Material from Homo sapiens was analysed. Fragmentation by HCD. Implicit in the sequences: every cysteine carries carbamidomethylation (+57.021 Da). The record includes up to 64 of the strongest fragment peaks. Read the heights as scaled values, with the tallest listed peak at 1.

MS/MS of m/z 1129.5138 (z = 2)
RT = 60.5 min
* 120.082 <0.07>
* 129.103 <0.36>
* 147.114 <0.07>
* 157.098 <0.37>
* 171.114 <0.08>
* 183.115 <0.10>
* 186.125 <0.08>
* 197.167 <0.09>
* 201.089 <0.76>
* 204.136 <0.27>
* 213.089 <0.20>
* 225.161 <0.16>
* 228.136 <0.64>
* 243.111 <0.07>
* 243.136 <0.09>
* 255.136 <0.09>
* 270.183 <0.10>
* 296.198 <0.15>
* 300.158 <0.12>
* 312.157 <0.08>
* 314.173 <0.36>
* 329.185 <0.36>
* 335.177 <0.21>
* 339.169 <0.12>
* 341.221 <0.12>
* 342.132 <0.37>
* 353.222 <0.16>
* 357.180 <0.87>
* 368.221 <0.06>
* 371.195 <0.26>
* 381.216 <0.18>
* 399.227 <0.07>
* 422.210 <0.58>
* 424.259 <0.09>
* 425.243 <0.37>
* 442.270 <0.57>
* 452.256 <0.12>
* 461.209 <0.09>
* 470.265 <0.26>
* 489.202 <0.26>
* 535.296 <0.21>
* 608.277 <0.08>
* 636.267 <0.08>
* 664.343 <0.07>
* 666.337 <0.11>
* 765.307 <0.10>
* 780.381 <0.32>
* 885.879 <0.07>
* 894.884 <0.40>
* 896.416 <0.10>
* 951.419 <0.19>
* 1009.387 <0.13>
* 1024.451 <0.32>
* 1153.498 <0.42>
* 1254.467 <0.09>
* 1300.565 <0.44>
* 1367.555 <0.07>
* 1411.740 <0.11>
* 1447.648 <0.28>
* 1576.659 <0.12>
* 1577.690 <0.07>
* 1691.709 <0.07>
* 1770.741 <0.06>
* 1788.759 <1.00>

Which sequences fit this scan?
GVAELPDEFFEEDNMLSMGK
Probability correct: 99%
Other contenders: none close

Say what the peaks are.
147.114	y1
204.136	y2
335.177	y3
422.210	y4
535.296	y5
666.337	y6
780.381	y7
1024.451	y9
1153.498	y10
1300.565	y11
1447.648	y12
1691.709	y14
1788.759	y15
894.884	y15^2
951.419	y16^2
157.098	b2
228.136	b3
357.180	b4
470.265	b5
186.125	y2-H2O
1770.741	y15-H2O
885.879	y15-H2O^2
339.169	b4-H2O
452.256	b5-H2O
129.103	a2
329.185	a4
442.270	a5
171.114	internal-VA
201.089	internal-AE
213.089	internal-PD
243.136	internal-EL
300.158	internal-VAE
314.173	internal-AEL
342.132	internal-PDE
489.202	internal-PDEF
120.082	F immonium

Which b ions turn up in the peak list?
b2, b3, b4 and b5.

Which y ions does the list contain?
y1, y2, y3, y4, y5, y6, y7, y9, y10, y11, y12, y14, y15 and y16.

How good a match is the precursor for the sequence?
Theory gives m/z 1129.5032; the error is then +9.4 ppm.

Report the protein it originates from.
ATPase GET3 (GET3, O43681), residues 110 to 129.